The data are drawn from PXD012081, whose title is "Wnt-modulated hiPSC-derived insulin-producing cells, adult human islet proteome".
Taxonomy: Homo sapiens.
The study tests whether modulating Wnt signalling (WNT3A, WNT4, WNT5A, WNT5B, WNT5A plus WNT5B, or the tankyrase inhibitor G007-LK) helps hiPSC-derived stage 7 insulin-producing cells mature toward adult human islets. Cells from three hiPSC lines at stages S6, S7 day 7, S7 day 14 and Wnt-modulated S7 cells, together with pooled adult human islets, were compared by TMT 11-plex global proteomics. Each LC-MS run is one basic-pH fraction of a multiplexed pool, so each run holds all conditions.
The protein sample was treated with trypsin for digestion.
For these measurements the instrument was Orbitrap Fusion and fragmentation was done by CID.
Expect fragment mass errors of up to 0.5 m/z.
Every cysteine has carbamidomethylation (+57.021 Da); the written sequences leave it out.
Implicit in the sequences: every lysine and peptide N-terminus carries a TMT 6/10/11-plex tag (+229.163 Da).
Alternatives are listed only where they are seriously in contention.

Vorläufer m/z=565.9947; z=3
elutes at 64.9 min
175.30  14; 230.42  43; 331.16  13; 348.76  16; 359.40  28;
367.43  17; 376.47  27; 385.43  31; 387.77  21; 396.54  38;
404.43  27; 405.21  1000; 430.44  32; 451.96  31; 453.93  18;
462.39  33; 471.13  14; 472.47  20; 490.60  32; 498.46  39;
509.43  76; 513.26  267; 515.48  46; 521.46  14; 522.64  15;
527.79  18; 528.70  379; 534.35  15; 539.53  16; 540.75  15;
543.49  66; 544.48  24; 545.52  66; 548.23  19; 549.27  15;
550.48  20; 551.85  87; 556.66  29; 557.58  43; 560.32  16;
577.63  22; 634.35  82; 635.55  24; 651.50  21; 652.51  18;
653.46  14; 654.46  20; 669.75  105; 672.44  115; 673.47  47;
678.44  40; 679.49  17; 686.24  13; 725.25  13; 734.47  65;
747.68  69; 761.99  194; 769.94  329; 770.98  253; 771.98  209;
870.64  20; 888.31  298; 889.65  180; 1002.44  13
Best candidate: EALETDLYKR - very strong
Modified residues: only the fixed ones
Chemical formula: C70[13C]8H128N16[15N]2O23
Calculated monoisotopic mass: 1694.9609 Da
Share of listed intensity explained: 45%
Backbone bonds with an ion: 6 of 9
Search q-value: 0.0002
Source protein: DNA repair protein XRCC4 (XRCC4, Q13426)
Protein positions: 170-179
Organism: Homo sapiens
Observed mass: 1694.962 Da
Residues whose order the peaks leave open: L7-R10
Marked peaks: [(359.40, "b1"), (385.43, "y7³⁺"), (405.21, "y4²⁺"), (430.44, "b2"), (462.39, "y5²⁺"), (513.26, "y6²⁺"), (543.49, "b3"), (544.48, "b3 M+1"), (577.63, "y7²⁺"), (634.35, "y8²⁺"), (669.75, "y9²⁺"), (672.44, "b4"), (673.47, "b4 M+1"), (678.44, "y3-NH3"), (679.49, "y3-NH3 M+1"), (888.31, "b6")]